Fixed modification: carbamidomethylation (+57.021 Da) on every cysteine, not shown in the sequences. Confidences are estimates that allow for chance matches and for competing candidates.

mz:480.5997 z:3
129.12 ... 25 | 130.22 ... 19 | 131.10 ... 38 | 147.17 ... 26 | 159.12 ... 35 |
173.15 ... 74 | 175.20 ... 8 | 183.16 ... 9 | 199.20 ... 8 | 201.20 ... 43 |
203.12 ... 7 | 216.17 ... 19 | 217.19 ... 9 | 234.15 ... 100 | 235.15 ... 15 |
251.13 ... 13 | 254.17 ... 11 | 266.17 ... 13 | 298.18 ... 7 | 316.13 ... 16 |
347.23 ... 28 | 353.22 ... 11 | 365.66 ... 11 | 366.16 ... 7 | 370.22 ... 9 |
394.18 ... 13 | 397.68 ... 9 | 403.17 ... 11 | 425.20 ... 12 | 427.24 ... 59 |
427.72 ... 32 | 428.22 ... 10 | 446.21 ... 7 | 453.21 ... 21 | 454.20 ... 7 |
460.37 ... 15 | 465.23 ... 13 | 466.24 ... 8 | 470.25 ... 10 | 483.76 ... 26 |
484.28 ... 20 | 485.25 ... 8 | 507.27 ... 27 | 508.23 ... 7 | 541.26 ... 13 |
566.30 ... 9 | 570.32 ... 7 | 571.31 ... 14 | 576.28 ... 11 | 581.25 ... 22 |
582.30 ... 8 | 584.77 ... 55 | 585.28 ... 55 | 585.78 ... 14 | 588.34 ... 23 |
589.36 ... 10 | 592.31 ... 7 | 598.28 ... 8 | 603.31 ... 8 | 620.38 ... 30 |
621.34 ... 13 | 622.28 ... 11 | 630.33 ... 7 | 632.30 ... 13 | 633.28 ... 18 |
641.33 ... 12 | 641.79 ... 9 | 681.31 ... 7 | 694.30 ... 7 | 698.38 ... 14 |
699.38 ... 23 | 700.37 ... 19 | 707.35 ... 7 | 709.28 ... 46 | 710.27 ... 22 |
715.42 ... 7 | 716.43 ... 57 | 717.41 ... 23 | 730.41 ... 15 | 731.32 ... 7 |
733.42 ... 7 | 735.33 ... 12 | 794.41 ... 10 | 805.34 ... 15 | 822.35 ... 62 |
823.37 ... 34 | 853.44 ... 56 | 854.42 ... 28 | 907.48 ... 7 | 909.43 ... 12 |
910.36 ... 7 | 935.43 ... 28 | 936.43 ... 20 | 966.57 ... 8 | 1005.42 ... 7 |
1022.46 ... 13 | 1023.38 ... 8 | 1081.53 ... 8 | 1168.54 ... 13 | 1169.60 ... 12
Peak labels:
| m/z | ion |
|---|---|
| 147.17 | y1 |
| 234.15 | y2 |
| 347.23 | y3 |
| 460.37 | y4 |
| 588.34 | y5 |
| 716.43 | y6 |
| 853.44 | y7 |
| 427.72 | y7^2 |
| 966.57 | y8 |
| 483.76 | y8^2 |
| 1081.53 | y9 |
| 541.26 | y9^2 |
| 1168.54 | y10 |
| 584.77 | y10^2 |
| 641.33 | y11^2 |
| 159.12 | b2 |
| 129.12 | y1-H2O |
| 216.17 | y2-H2O |
| 570.32 | y5-H2O |
| 571.31 | y5-NH3 |
| 699.38 | y6-NH3 |
| 254.17 | b3-H2O |
| 131.10 | a2 |
| 446.21 | a5 |
| 589.36 | y5 13C |
| 717.41 | y6 13C |
| 854.42 | y7 13C |
| 1169.60 | y10 13C |
Best hit: ASISDIHQQLISK
Posterior probability: 99%
Modified residues: none | Elemental formula: C62H106N18O21 | Calculated mass: 1438.7780 Da | Precursor error: -0.5 ppm | Share of listed intensity explained: 39% | Bond coverage: 11 of 12 | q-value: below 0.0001 | Source protein: Glutamyl-tRNA(Gln) amidotransferase subunit A (gatA, Q113L8) | Species: Trichodesmium erythraeum | Residues whose order the peaks leave open: A1-S2

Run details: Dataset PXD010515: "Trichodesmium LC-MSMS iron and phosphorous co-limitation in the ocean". The sample was prepared from Trichodesmium erythraeum IMS101. Recorded for this sample: strain: IMS101. Digestion of the proteins employed trypsin. MS/MS acquired on Orbitrap Fusion. The fragment scans are low resolution (about ±0.5 m/z).